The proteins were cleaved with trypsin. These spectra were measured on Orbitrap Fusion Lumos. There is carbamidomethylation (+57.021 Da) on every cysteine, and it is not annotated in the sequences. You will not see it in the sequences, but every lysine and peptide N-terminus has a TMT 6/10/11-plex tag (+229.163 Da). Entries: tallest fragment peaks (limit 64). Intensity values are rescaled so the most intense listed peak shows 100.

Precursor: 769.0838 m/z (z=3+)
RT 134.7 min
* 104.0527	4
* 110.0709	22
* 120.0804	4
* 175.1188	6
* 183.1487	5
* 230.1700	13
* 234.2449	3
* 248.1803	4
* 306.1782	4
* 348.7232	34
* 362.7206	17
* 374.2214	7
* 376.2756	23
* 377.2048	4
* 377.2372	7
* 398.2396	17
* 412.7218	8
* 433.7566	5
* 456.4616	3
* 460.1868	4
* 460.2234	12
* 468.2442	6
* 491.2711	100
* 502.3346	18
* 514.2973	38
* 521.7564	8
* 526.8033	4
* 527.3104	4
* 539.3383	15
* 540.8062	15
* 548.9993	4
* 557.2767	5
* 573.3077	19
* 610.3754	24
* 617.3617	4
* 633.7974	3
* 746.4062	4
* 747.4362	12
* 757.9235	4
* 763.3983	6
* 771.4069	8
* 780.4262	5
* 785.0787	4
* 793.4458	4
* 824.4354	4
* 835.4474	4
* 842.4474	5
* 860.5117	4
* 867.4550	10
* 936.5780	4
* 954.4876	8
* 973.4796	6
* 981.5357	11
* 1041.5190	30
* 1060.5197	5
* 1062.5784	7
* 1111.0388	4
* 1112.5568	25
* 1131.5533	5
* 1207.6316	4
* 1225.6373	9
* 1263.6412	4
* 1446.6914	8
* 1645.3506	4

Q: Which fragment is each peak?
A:
imm(H): 110.0709
imm(F): 120.0804
y1: 175.1188
whole tag: 230.1700
b3^2: 306.1782
b4^2: 362.7206
b1: 377.2372
b5^2: 398.2396
b6^2: 433.7566
int(PLAAD): 468.2442
b7^2: 491.2711
y4: 502.3346
b2: 514.2973
b8^2: 540.8062
y5: 617.3617
y6: 780.4262
y7: 867.4550
y8: 954.4876
b7: 981.5357
y9: 1041.5190
y10: 1112.5568
y11-H2O: 1207.6316
y11: 1225.6373

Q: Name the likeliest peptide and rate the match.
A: FHPLAADVLASSSYDLTIR - very strong, 99%

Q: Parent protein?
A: Coronin (LOC101093982, A0ABI7WHQ9), residues 600 to 618.

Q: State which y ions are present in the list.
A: y1, y4, y5, y6, y7, y8, y9, y10 and y11.

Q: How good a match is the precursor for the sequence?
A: By calculation the m/z is 769.0845, which means an error of -0.9 ppm.